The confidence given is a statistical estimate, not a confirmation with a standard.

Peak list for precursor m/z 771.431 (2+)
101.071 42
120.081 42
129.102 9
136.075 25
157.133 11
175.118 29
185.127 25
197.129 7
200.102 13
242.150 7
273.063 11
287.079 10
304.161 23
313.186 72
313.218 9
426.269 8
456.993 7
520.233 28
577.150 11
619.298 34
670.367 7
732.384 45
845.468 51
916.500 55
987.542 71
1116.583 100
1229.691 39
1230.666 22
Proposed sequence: IAQLEAALLVSEER
ID confidence: firm, 99%
Also possible: none
PTMs: none; Elemental formula: C67H116N18O23; Theoretical neutral mass: 1540.8461 Da; Bonds covered: 11 of 13; Source protein: Protein GrpE (grpE, O30862); Taxon: Vibrio cholerae; Residues the ladder does not order: I1-A2, S11-E12
Explained peaks: 101.071 (Imm-Q) | 157.133 (a2) | 175.118 (y1) | 185.127 (b2) | 200.102 (int(AQ)) | 242.150 (int(QL)) | 304.161 (y2) | 313.186 (b3) | 426.269 (b4) | 520.233 (y4) | 619.298 (y5) | 670.367 (y12-H2O 2+) | 732.384 (y6) | 845.468 (y7) | 916.500 (y8) | 987.542 (y9) | 1116.583 (y10)

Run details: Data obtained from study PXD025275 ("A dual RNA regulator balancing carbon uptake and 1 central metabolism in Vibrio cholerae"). Sample source (organism): Vibrio cholerae O1 biovar El Tor str. N16961. Sample conditions: material: cell lysate immunoprecipitate; genotype: wild type with SPA-tagged vcdP over-expression plasmid; treatment: anti-FLAG pull-down; medium: LB; time: mid-log phase. Cleaved with trypsin. Mass spectrometer: Q Exactive Plus. Fragmentation method: HCD.